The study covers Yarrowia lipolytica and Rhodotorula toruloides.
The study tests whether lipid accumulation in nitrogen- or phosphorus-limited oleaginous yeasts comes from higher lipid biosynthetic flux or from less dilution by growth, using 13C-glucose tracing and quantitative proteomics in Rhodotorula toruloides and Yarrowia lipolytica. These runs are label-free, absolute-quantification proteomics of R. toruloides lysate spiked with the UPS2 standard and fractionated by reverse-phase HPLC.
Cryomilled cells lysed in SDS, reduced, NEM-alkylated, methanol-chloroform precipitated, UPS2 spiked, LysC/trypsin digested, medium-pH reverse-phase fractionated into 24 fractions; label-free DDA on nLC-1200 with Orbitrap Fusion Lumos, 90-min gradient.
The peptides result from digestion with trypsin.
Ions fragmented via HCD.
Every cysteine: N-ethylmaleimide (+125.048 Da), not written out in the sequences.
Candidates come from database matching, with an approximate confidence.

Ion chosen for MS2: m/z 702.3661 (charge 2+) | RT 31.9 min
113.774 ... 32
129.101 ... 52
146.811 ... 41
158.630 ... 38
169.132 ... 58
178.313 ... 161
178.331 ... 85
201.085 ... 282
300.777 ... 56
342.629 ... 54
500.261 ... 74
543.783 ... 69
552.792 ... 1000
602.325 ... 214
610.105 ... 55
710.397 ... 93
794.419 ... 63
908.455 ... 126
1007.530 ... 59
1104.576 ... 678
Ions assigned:
- y1-H2O, 129.101
- b2, 201.085
- y9-H2O^2+, 543.783
- y9^2+, 552.792
- y10^2+, 602.325
- y6, 794.419
- y7, 908.455
- y8, 1007.530
- y9, 1104.576
ID: AEVPVNSEQFRK
Conf.: 90%
Modifications: none; Formula: C61H98N18O20; Monoisotopic mass: 1402.7205 Da; Mass error: -2.0 ppm; Bond coverage: 5 of 11; Order not shown by the fragments: A1-E2, S7-K12